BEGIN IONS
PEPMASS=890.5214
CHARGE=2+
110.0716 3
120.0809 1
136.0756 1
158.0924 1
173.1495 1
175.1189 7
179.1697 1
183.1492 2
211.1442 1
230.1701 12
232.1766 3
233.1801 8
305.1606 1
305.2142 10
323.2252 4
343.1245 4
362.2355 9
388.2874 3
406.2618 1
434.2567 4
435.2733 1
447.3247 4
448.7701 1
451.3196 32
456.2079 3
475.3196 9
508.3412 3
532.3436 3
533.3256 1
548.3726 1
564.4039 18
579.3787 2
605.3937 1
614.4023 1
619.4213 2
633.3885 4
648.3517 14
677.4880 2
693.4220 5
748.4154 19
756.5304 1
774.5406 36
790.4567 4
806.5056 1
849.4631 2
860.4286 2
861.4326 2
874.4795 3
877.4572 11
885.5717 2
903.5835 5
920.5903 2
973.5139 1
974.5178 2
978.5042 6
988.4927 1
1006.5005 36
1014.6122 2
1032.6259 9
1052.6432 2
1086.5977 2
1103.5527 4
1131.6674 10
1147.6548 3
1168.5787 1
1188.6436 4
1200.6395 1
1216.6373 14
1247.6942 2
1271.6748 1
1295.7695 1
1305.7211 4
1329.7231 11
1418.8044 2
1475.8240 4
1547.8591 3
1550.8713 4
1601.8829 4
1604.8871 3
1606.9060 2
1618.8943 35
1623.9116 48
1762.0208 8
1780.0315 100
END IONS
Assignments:
- precursor, 1780.0315
- y4, 774.5406
- b7, 1006.5005
- y1, 451.3196
- b5, 748.4154
- y2, 564.4039
- b9, 1216.6373
- b6, 877.4572
- b10, 1329.7231
- intact tag, 305.2142
- y6, 1032.6259
- b1, 362.2355
- b2, 475.3196
- a7, 978.5042
- y5, 903.5835
- y9, 1305.7211
- a9, 1188.6436
- b4, 633.3885
- b8, 1103.5527
- a2, 447.3247
- b3, 532.3436
- y7, 1147.6548
- y3, 677.4880
- y10, 1418.8044
- a6, 849.4631
- y5-H2O, 885.5717
- y6-H2O, 1014.6122
- y4-H2O, 756.5304
- b7-H2O, 988.4927
- a4, 605.3937
Suggested sequence: [+304.2071]-GLGTDEEPILK[+304.2071] [confident]
Chemical formula: C67[13C]14H136N14[15N]4O25
Calculated monoisotopic mass: 1779.0275 Da
Precursor error: +0.4 ppm
Intensity explained: 60%
Cleavages seen: 10 of 10
Protein: Annexin (ANXA5, A0A9F2WDH3)
Taxon: Python bivittatus

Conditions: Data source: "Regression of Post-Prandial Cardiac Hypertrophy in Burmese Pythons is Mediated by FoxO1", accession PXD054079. Taxonomy: Python bivittatus. Proteins were cut into peptides with trypsin. Spectra were acquired on Q Exactive HF-X. Note that fragments of known charge are reported as if singly charged.